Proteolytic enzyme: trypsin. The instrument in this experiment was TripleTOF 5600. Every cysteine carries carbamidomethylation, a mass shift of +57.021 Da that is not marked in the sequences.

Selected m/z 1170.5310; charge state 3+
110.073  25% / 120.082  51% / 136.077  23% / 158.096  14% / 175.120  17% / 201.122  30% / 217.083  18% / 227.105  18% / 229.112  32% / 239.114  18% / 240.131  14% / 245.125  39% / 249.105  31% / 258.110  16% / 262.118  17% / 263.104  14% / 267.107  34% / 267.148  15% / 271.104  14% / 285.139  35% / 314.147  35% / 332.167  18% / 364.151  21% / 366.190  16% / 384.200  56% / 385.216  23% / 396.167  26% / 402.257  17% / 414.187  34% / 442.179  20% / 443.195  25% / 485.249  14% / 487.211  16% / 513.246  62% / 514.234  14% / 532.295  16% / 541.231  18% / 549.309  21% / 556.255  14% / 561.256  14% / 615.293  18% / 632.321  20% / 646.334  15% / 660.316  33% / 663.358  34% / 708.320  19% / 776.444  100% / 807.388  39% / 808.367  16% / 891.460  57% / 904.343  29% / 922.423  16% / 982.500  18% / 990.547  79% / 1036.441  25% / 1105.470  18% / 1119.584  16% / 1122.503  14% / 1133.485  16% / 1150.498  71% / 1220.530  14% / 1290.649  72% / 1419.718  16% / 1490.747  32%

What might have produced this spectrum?
VFHEFFGGDNPFSEFFDAEGNEVDLNFGGLR
Reliability: 99%
Could also be: none

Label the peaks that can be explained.
175.120 → y1
549.309 → y5
663.358 → y6
776.444 → y7
891.460 → y8
990.547 → y9
1119.584 → y10
1290.649 → y12
1490.747 → y14
384.200 → b3
513.246 → b4
660.316 → b5
807.388 → b6
1036.441 → b9
1150.498 → b10
385.216 → y4-NH3
532.295 → y5-NH3
646.334 → y6-NH3
366.190 → b3-H2O
1133.485 → b10-NH3
485.249 → a4
632.321 → a5
1122.503 → a10
217.083 → internal SE
239.114 → internal HE-CO
258.110 → internal AEG
262.118 → internal NF
263.104 → internal FD
267.107 → internal HE
364.151 → internal FSE
110.073 → Imm-H
120.082 → Imm-F

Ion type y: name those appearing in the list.
y1, y5, y6, y7, y8, y9, y10, y12 and y14.